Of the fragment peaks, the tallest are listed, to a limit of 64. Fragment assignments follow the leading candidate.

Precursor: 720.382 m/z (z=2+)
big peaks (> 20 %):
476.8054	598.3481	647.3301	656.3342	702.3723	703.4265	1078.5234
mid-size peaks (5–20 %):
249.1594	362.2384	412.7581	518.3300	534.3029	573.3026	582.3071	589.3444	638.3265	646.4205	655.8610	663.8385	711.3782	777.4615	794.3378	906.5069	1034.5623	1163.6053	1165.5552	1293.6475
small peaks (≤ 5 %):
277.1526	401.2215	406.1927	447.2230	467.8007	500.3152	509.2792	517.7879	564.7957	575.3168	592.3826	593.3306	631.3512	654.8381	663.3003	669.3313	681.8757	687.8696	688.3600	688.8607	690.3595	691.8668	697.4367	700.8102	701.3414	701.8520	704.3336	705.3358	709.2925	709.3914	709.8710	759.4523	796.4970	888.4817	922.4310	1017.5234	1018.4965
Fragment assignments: 647.3301: b11++ | 1078.5234: b9 | 518.3300: y5 | 582.3071: y10++ | 1293.6475: b11 | 711.3782: precursor-H2O++ | 573.3026: y10-H2O++ | 663.8385: y11++ | 777.4615: y7 | 1165.5552: b10 | 906.5069: y8 | 362.2384: y3 | 638.3265: b11-H2O++ | 249.1594: a2 | 1034.5623: y9 | 1163.6053: y10 | 646.4205: y6 | 794.3378: b6 | 663.3003: b5 | 922.4310: b7 | 517.7879: y9++ | 500.3152: y5-H2O | 654.8381: y11-H2O++ | 509.2792: y9-NH3++ | 277.1526: b2 | 406.1927: b3 | 759.4523: y7-H2O
Likeliest peptide: LYEQEMKGVSKK
Est. probability: 0.99
Mods: none | Molecular formula: C63H106N16O20S | Theoretical neutral mass: 1438.7490 Da | Matched intensity: 42% | Backbone bonds with an ion: 10 of 11 | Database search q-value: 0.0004 | Neutral mass: 1438.749 Da | Residues the ladder does not order: G8-V9

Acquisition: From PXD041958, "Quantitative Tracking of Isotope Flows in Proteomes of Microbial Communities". Digest: trypsin. The measurements used LTQ Orbitrap Velos as the mass spectrometer and CID for fragmentation.